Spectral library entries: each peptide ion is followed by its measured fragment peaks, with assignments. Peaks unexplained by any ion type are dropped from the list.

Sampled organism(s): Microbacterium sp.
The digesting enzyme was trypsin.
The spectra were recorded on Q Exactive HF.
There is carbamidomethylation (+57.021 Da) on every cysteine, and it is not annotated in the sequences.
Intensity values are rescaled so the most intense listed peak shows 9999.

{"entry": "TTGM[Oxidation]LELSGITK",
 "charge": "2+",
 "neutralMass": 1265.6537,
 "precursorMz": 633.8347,
 "productMz": [129.102, 130.086, 147.113, 175.107, 203.103, 242.113, 248.162, 505.297, 618.384, 747.427, 860.513, 1000.566, 1007.547, 1064.565],
 "relInt": [3658, 9560, 3337, 7952, 2760, 2821, 6725, 3582, 4005, 6592, 9999, 3226, 2818, 7475],
 "ion": ["y1-H2O", "y1-NH3", "y1", "a2", "b2", "b3-H2O", "y2", "y5", "y6", "y7", "y8", "y10-CH4SO", "y9", "y10"]}
Confidence in the match: 99%